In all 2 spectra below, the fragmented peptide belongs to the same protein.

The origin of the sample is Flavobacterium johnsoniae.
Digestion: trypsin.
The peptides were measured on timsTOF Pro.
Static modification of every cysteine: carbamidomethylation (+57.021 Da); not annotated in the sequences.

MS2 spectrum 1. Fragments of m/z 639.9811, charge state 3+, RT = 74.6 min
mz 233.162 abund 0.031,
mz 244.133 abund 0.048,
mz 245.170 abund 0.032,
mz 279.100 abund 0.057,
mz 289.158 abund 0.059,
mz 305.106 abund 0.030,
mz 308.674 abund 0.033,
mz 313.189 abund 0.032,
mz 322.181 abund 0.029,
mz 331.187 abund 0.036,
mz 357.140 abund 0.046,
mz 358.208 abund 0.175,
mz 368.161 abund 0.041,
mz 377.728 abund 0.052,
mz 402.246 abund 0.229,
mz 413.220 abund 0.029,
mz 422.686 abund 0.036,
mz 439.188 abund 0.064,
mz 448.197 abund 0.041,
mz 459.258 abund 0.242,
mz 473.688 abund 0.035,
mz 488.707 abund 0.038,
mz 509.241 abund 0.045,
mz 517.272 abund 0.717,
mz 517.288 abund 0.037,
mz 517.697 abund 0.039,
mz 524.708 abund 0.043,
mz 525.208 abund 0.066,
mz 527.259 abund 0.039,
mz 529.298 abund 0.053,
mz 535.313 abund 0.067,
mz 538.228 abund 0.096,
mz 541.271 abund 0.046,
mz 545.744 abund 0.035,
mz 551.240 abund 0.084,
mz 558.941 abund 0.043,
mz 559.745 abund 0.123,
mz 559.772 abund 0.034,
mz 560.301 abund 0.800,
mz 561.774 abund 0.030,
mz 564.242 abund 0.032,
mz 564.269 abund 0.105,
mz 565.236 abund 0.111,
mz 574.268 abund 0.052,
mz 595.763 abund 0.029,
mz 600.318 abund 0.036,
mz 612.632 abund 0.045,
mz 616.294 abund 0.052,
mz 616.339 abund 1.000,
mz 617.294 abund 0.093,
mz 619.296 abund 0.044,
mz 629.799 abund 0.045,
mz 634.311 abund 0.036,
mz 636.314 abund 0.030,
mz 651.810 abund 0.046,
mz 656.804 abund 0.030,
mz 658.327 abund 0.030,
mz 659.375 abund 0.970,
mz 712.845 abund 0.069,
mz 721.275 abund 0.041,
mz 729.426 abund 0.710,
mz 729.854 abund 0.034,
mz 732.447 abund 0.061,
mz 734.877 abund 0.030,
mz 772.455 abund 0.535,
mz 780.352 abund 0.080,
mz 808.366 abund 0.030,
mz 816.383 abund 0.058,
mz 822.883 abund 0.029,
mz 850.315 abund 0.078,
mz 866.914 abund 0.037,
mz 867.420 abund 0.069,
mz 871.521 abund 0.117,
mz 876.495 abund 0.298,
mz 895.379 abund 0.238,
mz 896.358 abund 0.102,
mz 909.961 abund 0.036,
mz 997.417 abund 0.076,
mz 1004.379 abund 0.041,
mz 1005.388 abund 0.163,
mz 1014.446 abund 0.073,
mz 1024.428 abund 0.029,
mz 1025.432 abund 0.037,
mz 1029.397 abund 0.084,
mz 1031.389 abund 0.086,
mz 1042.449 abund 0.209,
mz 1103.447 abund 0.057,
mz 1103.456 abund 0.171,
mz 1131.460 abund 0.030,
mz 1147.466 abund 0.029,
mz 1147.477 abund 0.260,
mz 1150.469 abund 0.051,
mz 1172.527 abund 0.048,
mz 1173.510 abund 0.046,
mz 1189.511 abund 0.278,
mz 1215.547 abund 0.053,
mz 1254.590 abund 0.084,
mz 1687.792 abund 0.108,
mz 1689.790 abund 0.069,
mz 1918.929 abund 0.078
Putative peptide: KNSEGTYDFFLVDLNR
How sure: very strong
Peak identities: 289.158 (y2) | 402.246 (y3) | 517.272 (y4) | 616.339 (y5) | 308.674 (y5^2+) | 729.426 (y6) | 876.495 (y7) | 617.294 (b6) | 780.352 (b7) | 895.379 (b8) | 448.197 (b8^2+) | 1042.449 (b9) | 1189.511 (b10) | 651.810 (b11^2+) | 439.188 (b8-H2O^2+) | 1024.428 (b9-H2O) | 1025.432 (b9-NH3) | 1014.446 (a9) | 634.311 (parent-NH3^3+)

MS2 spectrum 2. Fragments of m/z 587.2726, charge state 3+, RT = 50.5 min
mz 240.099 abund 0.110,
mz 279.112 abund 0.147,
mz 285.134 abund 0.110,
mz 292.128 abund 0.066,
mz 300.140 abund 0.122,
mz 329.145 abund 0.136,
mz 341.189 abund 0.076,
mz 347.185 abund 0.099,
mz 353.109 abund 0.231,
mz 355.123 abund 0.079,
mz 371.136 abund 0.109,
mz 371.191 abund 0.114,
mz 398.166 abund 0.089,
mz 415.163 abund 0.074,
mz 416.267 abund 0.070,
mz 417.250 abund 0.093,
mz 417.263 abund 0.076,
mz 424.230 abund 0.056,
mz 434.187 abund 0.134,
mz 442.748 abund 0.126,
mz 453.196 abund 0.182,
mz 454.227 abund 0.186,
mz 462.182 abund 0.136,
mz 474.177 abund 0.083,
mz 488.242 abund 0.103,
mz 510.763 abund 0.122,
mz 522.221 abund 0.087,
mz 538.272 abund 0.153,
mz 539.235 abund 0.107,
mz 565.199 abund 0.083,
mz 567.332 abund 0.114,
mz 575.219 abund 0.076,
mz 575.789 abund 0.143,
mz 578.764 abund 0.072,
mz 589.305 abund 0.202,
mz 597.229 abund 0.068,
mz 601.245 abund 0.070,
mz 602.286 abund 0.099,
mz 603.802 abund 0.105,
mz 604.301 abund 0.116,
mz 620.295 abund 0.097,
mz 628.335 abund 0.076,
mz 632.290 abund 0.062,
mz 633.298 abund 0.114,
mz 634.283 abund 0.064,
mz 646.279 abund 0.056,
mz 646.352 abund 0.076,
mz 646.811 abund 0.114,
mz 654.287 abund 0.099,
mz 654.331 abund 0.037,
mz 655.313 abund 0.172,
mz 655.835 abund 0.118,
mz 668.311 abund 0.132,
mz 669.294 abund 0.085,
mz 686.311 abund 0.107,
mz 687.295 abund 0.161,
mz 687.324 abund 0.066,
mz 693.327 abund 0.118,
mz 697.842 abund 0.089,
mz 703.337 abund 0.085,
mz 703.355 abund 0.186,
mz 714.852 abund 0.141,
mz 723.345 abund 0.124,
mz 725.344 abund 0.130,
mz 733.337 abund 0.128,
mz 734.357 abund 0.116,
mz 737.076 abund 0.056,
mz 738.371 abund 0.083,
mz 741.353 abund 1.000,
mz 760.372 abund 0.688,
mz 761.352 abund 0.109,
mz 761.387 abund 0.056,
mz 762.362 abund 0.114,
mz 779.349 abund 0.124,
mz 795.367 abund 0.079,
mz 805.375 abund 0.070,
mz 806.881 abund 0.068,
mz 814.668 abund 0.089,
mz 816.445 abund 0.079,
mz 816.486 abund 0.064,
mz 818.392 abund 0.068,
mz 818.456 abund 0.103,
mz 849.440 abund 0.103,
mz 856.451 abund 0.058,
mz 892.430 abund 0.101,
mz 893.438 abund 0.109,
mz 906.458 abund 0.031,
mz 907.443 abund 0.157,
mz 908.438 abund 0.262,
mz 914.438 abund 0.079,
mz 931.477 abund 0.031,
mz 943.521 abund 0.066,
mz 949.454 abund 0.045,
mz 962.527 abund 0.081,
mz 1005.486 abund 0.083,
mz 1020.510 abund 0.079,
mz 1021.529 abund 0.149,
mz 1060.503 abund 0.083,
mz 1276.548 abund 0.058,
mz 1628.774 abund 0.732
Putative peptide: MFSSTGELFGNGDRNK
How sure: very strong
Peak identities: 417.263 (y3) | 589.305 (y5) | 703.355 (y6) | 760.372 (y7) | 907.443 (y8) | 454.227 (y8^2+) | 1020.510 (y9) | 510.763 (y9^2+) | 603.802 (y11^2+) | 654.331 (y12^2+) | 697.842 (y13^2+) | 741.353 (y14^2+) | 1628.774 (y15) | 279.112 (b2) | 686.311 (y6-NH3) | 604.301 (y11^2+ isotope)

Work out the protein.
Kdo domain containing protein (SAMN05444388_105263, A0A1M5P7I4).

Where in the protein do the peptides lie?
MFSSTGELFGNGDRNK (22-37), KNSEGTYDFFLVDLNR (165-180).

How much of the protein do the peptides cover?
13%, that is 32 of 255 residues.